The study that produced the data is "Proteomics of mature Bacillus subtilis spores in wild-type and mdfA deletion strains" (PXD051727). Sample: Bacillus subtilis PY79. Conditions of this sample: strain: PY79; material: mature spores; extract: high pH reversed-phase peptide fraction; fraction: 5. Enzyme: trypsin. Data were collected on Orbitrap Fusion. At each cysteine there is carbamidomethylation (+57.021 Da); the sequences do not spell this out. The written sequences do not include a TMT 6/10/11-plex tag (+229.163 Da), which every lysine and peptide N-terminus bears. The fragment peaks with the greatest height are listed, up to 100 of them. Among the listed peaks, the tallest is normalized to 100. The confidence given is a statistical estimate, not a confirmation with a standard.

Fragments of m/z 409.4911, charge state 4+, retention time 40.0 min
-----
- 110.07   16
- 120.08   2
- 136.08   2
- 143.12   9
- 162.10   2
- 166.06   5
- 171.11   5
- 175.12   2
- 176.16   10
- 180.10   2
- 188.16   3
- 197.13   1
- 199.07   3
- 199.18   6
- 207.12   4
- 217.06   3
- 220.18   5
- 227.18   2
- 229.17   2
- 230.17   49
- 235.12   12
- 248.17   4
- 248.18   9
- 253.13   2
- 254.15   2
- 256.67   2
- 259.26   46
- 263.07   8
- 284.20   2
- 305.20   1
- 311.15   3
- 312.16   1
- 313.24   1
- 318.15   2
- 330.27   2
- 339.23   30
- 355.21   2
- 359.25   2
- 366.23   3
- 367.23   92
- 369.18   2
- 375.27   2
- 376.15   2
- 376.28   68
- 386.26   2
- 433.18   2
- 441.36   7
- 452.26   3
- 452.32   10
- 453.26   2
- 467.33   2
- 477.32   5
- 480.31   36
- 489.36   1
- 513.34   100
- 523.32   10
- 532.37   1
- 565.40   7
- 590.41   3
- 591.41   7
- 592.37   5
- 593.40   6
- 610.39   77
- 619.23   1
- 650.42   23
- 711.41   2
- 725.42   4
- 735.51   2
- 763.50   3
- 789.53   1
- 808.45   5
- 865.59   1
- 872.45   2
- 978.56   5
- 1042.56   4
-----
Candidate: HIIGLM[Oxidation]DPHK (confidence 0.99)
Modifications: oxidation on M6
Precursor error: -1.6 ppm
Bond coverage: 9 of 9
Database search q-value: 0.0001
Source protein: ABC-type transporter ATP-binding protein EcsA (ecsA, P55339)
Protein positions: 48-57
Species: Bacillus subtilis
Neutral mass: 1633.935 Da
Stretches of unproven order: none
Fragment ions: y2 = 513.34, b1 = 367.23, y3 = 610.39, y1 = 376.28, intact tag = 230.17, b2 = 480.31, a1 = 339.23, b4 = 650.42, H immonium = 110.07, int(PH) = 235.12, a2 = 452.32, int(IG-CO) = 143.12, int(M[Oxidation]D) = 263.07, a3 = 565.40, int(II-CO) = 199.18, b3 = 593.40, int(IG) = 171.11, y7-CH4SO = 978.56, y5-CH4SO = 808.45, y3-H2O = 592.37, int(PH-CO) = 207.12, y4 = 725.42, y7 = 1042.56, b5 = 763.50, y5 = 872.45, a5 = 735.51, int(II) = 227.18, y1-NH3 = 359.25, int(LM[Oxidation]D) = 376.15, int(IIG) = 284.20, int(GLM[Oxidation]D) = 433.18, int(GLM[Oxidation]) = 318.15